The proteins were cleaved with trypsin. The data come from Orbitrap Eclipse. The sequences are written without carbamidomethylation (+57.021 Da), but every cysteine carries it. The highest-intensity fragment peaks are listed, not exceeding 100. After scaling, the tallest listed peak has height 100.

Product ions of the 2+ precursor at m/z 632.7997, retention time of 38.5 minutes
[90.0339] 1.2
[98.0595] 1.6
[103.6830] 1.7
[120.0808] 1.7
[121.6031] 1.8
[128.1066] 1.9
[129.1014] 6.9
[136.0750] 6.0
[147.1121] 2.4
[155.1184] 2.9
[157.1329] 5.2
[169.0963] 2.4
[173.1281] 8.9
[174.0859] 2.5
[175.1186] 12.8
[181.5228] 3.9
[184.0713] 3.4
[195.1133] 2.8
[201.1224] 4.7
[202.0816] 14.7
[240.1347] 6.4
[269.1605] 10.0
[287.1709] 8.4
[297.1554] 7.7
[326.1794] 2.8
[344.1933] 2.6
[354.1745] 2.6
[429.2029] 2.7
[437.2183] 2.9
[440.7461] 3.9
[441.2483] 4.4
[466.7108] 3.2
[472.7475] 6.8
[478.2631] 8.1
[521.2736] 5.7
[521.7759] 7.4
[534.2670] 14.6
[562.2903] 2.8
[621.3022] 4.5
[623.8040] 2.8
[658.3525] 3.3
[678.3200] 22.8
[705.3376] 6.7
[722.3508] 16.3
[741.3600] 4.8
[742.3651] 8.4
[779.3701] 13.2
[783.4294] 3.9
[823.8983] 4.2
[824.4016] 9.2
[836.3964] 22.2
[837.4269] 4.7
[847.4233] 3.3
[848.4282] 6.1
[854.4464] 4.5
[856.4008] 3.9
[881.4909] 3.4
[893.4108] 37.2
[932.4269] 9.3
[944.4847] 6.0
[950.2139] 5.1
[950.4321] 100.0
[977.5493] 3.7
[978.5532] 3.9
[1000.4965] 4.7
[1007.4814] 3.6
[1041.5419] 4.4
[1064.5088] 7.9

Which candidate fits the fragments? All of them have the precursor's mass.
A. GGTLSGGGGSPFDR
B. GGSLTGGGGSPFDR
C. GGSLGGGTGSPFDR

C, namely GGSLGGGTGSPFDR.

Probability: 0.99
Annotated peaks:
120.08  F immonium
173.13  internal SL-28
174.09  a3
175.12  y1
184.07  b3-18
201.12  internal SL
202.08  b3
297.16  b4-18
354.17  b5-18
429.20  b6
437.22  y3
466.71  y10-18^2
534.27  y4
621.30  y5
623.80  precursor-18^2
678.32  y6
779.37  y7
836.40  y8
893.41  y9
932.43  y10-18
950.43  y10